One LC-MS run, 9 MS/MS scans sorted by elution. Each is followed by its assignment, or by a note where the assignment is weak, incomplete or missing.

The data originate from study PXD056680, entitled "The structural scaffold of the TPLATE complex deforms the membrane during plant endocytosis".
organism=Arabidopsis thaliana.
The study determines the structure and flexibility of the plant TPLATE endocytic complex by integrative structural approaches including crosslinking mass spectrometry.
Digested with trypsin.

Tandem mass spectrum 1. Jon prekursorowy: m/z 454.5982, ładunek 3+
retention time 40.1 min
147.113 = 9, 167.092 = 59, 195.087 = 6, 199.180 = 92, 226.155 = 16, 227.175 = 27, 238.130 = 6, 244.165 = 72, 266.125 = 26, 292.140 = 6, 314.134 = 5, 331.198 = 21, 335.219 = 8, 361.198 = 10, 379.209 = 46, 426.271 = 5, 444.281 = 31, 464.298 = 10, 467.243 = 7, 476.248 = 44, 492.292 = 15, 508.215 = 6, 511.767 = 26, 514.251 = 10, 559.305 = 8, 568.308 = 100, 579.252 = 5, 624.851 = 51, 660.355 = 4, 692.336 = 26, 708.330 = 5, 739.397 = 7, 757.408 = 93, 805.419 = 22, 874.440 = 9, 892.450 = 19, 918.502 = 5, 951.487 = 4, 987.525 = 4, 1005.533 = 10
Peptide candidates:
* LLLAH[+57.0215]PTDISPK (prob. 0.90)
Precursor mass error: +1.0 ppm
Cleavages seen: 11 of 11
Order taken from the database: none
Annotation: 147.113 = y1, 199.180 = a2, 226.155 = y2-H2O, 227.175 = b2, 238.130 = internal AH[+57.0215]-CO, 244.165 = y2, 266.125 = internal AH[+57.0215], 292.140 = internal H[+57.0215]P, 314.134 = internal PTD, 331.198 = y3, 379.209 = y7^2, 426.271 = y4-H2O, 444.281 = y4, 467.243 = y8-H2O^2, 476.248 = y8^2, 492.292 = internal LLAH[+57.0215], 508.215 = internal H[+57.0215]PTD, 511.767 = y9^2, 514.251 = internal PTDIS, 559.305 = y5, 568.308 = y10^2, 624.851 = y11^2, 660.355 = y6, 739.397 = y7-H2O, 757.408 = y7, 918.502 = b8, 951.487 = y8

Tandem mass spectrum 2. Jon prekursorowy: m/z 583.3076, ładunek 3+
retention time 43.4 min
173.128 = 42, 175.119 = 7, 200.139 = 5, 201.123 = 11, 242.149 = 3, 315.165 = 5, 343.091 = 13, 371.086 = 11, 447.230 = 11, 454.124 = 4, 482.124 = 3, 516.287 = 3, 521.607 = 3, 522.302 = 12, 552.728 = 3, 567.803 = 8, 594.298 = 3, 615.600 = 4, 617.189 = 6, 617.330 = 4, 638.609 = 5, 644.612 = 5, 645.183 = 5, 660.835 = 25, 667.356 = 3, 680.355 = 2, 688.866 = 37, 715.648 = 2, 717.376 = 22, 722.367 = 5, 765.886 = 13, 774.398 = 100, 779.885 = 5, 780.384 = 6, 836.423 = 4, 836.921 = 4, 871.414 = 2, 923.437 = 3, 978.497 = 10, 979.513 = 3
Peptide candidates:
* SLNIE[+57.0215]RPTYTNLNR (prob. 0.90)
Precursor mass error: -0.2 ppm
Cleavages seen: 8 of 13
Order taken from the database: S1-L2, P7-Y9, N11-N13
Annotation: 173.128 = a2, 175.119 = y1, 201.123 = b2, 315.165 = b3, 516.287 = y4, 567.803 = y9^2, 617.330 = y5, 660.835 = y10^2, 717.376 = y11^2, 765.886 = y12-NH3^2, 774.398 = y12^2, 978.497 = y8

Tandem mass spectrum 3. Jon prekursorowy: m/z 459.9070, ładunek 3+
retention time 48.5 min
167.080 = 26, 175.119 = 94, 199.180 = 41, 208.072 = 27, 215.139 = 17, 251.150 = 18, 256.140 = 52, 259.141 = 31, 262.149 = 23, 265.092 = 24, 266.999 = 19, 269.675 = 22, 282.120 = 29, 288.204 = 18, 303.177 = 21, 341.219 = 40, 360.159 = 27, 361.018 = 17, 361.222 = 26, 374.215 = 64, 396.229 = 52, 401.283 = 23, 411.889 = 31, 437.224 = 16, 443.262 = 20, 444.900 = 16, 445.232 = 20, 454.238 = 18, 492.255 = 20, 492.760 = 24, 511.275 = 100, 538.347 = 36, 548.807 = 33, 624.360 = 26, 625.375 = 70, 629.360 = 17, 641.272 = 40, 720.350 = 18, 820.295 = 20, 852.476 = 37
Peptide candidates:
* SH[+57.0215]LMDLLHAQR (prob. 0.60)
* [+57.0215]-SHLMDLLHAQR (prob. 0.10)
Annotation (top candidate): 175.119 = y1, 251.150 = internal LH, 256.140 = y4^2, 282.120 = b2, 303.177 = y2, 360.159 = internal LMD, 374.215 = y3, 454.238 = precursor-NH3^3, 492.255 = y8^2, 492.760 = y8^2 13C, 511.275 = y4, 548.807 = y9^2, 624.360 = y5, 641.272 = b5, 852.476 = y7

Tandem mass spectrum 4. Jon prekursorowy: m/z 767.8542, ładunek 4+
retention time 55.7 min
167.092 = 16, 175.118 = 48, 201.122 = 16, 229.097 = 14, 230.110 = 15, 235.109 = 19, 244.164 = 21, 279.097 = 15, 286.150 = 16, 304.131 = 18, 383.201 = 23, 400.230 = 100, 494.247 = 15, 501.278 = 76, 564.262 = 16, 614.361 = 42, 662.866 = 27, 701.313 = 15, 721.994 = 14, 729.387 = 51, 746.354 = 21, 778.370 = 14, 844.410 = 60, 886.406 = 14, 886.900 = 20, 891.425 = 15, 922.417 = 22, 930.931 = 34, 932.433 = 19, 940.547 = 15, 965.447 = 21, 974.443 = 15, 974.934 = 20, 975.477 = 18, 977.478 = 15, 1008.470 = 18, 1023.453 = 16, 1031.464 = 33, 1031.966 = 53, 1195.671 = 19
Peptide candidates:
* FSSLEKPQFDH[+57.0215]QNSSASNYDDLTPQR (prob. 0.30)
Annotation: 175.118 = y1, 201.122 = internal SL, 235.109 = b2, 279.097 = internal YD, 286.150 = y2-NH3, 304.131 = b3-H2O, 383.201 = y3-NH3, 400.230 = y3, 501.278 = y4, 564.262 = b5, 614.361 = y5, 729.387 = y6, 844.410 = y7, 886.406 = b15-H2O^2, 886.900 = b15-NH3^2, 922.417 = b16-NH3^2, 930.931 = b16^2, 974.443 = b17^2, 1031.464 = b18^2, 1031.966 = b18^2 13C

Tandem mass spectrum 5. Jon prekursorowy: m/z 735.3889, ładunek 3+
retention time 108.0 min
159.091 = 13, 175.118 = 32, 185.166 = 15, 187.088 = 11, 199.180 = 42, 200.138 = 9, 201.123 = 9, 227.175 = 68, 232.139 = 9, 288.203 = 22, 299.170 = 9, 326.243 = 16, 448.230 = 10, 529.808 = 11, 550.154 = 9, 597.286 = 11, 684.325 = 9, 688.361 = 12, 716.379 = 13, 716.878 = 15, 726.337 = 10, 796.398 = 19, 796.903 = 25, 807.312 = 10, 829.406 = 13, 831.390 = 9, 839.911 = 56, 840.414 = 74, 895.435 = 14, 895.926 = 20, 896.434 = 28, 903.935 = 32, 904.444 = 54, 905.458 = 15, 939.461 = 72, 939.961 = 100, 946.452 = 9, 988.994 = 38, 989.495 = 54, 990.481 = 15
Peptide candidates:
* LLVAQSC[+57.0215]GELAEYVRPEIR via the M+1 peak (prob. 0.90)
Cleavages seen: 8 of 18
Order taken from the database: G8-E17
Annotation: 175.118 = y1, 199.180 = a2, 227.175 = b2, 288.203 = y2, 299.170 = internal VAQ, 326.243 = b3, 716.379 = y12^2, 716.878 = y12^2 13C, 796.398 = y13^2, 796.903 = y13^2 13C, 831.390 = y14-NH3^2, 839.911 = y14^2, 840.414 = y14^2 13C, 895.435 = y15-NH3^2, 903.935 = y15^2, 904.444 = y15^2 13C, 939.461 = y16^2, 939.961 = y16^2 13C, 988.994 = y17^2, 989.495 = y17^2 13C

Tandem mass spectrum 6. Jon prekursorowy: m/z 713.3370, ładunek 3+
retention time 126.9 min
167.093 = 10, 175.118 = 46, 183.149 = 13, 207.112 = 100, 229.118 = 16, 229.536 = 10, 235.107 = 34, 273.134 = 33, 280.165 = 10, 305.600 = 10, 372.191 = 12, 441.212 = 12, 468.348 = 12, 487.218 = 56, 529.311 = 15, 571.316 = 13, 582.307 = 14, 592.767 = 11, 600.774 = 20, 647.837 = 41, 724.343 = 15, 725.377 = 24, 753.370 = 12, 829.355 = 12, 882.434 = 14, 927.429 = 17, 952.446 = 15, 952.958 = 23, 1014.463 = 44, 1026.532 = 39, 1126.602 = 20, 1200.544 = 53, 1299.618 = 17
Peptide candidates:
* SFGSALEFVWSSDGEH[+57.0215]AVR (prob. 0.30)
* SFGSALEFVWSSDGE[+57.0215]HAVR (prob. 0.05)
Annotation (top candidate): 175.118 = y1, 207.112 = a2, 235.107 = b2, 600.774 = y10^2, 725.377 = y6, 927.429 = y8, 952.446 = y17^2, 1014.463 = y9, 1200.544 = y10, 1299.618 = y11

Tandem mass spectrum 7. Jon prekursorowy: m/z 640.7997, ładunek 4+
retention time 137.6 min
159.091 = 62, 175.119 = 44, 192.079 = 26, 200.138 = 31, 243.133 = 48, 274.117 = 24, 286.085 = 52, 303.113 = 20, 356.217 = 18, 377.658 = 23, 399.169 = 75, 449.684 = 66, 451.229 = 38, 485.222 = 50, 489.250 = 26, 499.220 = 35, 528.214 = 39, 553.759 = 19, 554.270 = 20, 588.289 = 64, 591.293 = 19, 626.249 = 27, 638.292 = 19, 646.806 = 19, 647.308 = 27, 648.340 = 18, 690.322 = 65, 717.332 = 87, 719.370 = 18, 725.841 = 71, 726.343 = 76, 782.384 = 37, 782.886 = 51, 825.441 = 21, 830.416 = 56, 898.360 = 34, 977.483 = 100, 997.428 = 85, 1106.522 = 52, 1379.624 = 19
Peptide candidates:
* [+43.0058]-MQWHQSGVIASWEFLEHFER (prob. 0.60)
Annotation: 159.091 = immonium W, 175.119 = y1, 243.133 = internal LE, 274.117 = internal SW, 286.085 = b2-NH3, 303.113 = b2, 377.658 = b5^2, 449.684 = b7^2, 451.229 = y3, 489.250 = y7^2, 499.220 = b8^2, 553.759 = y8^2, 588.289 = y4, 626.249 = b4, 638.292 = y9-NH3^2, 646.806 = y9^2, 647.308 = y9^2 13C, 690.322 = y10^2, 717.332 = y5, 725.841 = y11^2, 726.343 = y11^2 13C, 782.384 = y12^2, 782.886 = y12^2 13C, 830.416 = y6, 898.360 = b7, 977.483 = y7, 997.428 = b8, 1106.522 = y8, 1379.624 = y10

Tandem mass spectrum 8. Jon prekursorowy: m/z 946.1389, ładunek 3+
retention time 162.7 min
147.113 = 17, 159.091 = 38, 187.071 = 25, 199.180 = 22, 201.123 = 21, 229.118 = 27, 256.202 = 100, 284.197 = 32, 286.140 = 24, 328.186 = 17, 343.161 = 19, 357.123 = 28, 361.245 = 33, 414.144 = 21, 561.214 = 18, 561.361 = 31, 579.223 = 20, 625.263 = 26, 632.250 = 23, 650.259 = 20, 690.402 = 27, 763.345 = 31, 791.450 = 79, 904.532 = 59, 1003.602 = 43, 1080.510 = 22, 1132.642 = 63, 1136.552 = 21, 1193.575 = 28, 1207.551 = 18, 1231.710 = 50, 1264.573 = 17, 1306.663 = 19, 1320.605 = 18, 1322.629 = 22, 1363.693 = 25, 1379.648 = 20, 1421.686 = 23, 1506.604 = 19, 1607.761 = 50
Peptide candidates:
* [+43.0058]-EAMGFALDNADAAGEVVEVLTESLTLK (prob. 0.45)
Annotation: 147.113 = y1, 187.071 = internal AD, 201.123 = internal SL, 229.118 = internal LD, 286.140 = internal GEV, 328.186 = internal EVV, 343.161 = internal LDN, 357.123 = b3-H2O, 361.245 = y3, 414.144 = b4-H2O, 561.214 = b5-H2O, 561.361 = y5, 579.223 = b5, 632.250 = b6-H2O, 650.259 = b6, 690.402 = y6, 763.345 = b7, 791.450 = y7, 904.532 = y8, 1003.602 = y9, 1132.642 = y10, 1231.710 = y11, 1506.604 = b15

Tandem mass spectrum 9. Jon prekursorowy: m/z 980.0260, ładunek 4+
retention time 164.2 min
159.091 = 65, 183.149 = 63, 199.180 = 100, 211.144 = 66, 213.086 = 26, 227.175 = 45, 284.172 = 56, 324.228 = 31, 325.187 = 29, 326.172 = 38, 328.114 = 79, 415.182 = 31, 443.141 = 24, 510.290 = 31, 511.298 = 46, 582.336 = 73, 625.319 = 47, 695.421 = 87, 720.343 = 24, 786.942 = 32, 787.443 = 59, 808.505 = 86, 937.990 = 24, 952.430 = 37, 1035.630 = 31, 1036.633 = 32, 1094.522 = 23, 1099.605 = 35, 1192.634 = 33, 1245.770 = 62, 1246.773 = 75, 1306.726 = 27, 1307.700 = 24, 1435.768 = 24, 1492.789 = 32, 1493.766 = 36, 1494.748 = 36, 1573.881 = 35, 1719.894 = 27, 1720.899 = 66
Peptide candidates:
* LIWTIAEHIDLEGLDPLLADDPDDPLNIIIANIHK via the M+1 peak (prob. 0.75)
Annotation: 159.091 = immonium W, 183.149 = internal PL-CO, 199.180 = a2, 211.144 = internal PL, 213.086 = internal DP, 227.175 = b2, 284.172 = y2, 324.228 = internal PLL, 325.187 = internal PLN, 326.172 = internal LDP, 328.114 = internal DDP, 415.182 = internal DLEG, 443.141 = internal DDPD, 510.290 = internal PLLAD, 511.298 = y4, 582.336 = y5, 625.319 = y17^3, 695.421 = y6, 786.942 = y14^2, 787.443 = y14^2 13C, 808.505 = y7, 1035.630 = y9, 1036.633 = y9 13C, 1192.634 = b10, 1245.770 = y11, 1246.773 = y11 13C, 1719.894 = b15, 1720.899 = b15 13C